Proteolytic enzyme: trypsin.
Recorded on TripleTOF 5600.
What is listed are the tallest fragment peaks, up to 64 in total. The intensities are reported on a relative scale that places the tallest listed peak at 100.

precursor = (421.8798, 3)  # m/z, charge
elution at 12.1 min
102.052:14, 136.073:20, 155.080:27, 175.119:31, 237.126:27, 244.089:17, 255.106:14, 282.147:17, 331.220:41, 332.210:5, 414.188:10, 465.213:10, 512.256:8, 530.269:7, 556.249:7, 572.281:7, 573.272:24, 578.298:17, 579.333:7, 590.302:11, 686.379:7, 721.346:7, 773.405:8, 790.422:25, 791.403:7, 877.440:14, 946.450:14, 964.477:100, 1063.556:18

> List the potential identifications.
#1 EAVSSSLSGDRR - 99%

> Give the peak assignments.
175.119,y1
331.220,y2
590.302,y5
790.422,y7
877.440,y8
964.477,y9
1063.556,y10
572.281,y5-H2O
573.272,y5-NH3
773.405,y7-NH3
282.147,b3-H2O

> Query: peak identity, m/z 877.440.
The signal at m/z 877.440 is annotated y8: the last 8 residues (SSLSGDRR), charge 1+.

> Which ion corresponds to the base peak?
For m/z 964.477, the assignment is y9: the last 9 residues (SSSLSGDRR), charge 1+.

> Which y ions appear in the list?
y1, y2, y5, y7, y8, y9 and y10.